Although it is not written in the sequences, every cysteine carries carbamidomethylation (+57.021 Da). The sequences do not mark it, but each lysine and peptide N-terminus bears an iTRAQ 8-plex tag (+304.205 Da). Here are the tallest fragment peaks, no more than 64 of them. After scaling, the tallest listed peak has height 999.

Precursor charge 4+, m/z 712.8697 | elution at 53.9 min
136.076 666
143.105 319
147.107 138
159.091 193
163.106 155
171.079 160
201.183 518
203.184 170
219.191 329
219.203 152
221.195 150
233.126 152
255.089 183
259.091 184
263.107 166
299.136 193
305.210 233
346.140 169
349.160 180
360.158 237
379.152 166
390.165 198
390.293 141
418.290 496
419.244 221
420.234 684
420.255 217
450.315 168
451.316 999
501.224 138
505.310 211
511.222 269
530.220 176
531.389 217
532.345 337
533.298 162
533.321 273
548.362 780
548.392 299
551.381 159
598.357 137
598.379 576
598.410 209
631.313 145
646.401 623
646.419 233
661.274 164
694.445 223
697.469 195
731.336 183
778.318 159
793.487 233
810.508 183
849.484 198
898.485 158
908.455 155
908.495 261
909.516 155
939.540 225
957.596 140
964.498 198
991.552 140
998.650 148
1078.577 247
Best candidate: DILFDTSPDPSNPSTFIVFK
Posterior probability: 0.90
Alternatives: none in contention
Modifications: only the fixed ones | Monoisotopic mass: 2847.5156 Da | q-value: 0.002 | Residues the ladder does not order: T6-T15, F16-V18
Ions assigned:
136.076 666 unassigned
143.105 319 unassigned
147.107 138 unassigned
159.091 193 unassigned
163.106 155 unassigned
171.079 160 unassigned
201.183 518 unassigned
203.184 170 unassigned
219.191 329 unassigned
219.203 152 unassigned
221.195 150 unassigned
233.126 152 unassigned
255.089 183 unassigned
259.091 184 unassigned
263.107 166 unassigned
299.136 193 unassigned
305.210 233 intact tag
346.140 169 unassigned
349.160 180 unassigned
360.158 237 unassigned
379.152 166 unassigned
390.165 198 unassigned
390.293 141 unassigned
418.290 496 unassigned
419.244 221 unassigned
420.234 684 b1
420.255 217 unassigned
450.315 168 unassigned
451.316 999 y1
501.224 138 unassigned
505.310 211 unassigned
511.222 269 unassigned
530.220 176 unassigned
531.389 217 unassigned
532.345 337 unassigned
533.298 162 unassigned
533.321 273 b2
548.362 780 unassigned
548.392 299 unassigned
551.381 159 unassigned
598.357 137 unassigned
598.379 576 y2
598.410 209 unassigned
631.313 145 unassigned
646.401 623 b3
646.419 233 unassigned
661.274 164 unassigned
694.445 223 unassigned
697.469 195 unassigned
731.336 183 unassigned
778.318 159 unassigned
793.487 233 b4
810.508 183 unassigned
849.484 198 unassigned
898.485 158 unassigned
908.455 155 unassigned
908.495 261 b5
909.516 155 unassigned
939.540 225 unassigned
957.596 140 y5
964.498 198 unassigned
991.552 140 b6-H2O
998.650 148 unassigned
1078.577 247 b7-H2O

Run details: Taxon: Arachis hypogaea. Sample details: run type: fraction series; material: shell; extract: high-pH reversed-phase peptide fraction; itraq channels: mixed treatment conditions. Enzyme used for proteolysis: trypsin. The instrument was TripleTOF 5600.